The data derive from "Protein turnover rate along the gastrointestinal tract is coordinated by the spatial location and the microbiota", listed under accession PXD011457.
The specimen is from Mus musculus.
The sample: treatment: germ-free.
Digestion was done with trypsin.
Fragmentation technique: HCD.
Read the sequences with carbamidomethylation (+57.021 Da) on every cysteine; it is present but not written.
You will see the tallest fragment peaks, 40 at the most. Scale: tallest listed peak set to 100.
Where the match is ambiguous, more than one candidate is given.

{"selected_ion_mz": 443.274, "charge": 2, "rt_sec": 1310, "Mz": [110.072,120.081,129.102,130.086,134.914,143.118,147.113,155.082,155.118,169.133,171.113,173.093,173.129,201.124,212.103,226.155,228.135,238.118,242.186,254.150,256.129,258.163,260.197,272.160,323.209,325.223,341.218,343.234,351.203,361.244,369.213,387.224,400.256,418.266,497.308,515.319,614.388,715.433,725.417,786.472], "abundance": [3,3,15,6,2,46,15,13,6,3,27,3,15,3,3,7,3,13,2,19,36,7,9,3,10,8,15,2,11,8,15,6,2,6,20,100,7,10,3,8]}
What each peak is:
y(1): 147.11
y(2): 260.20
y(3): 361.24
y(4): 418.27
y(5): 515.32
y(5)^2+: 258.16
y(6): 614.39
y(7): 715.43
y(8): 786.47
b(2): 171.11
b(3): 272.16
y(1)-H2O: 129.10
y(1)-NH3: 130.09
y(2)-H2O: 242.19
y(3)-H2O: 343.23
y(4)-H2O: 400.26
y(4)-NH3^2+: 201.12
y(5)-H2O: 497.31
b(3)-H2O: 254.15
a(2): 143.12
PG internal: 155.08
AT internal: 173.09
PGT-H2O internal: 238.12
PGT internal: 256.13
ATVP internal: 369.21
Possible sequences:
* VATVPGTLK - 0.99
Chemical formula: C40H72N10O12
Explained intensity: 80%
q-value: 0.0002
From protein: Large ribosomal subunit protein uL30 (Rpl7, P14148)
Taxon: Mus musculus
Precursor neutral mass: 884.533 Da
Residues whose order the peaks leave open: none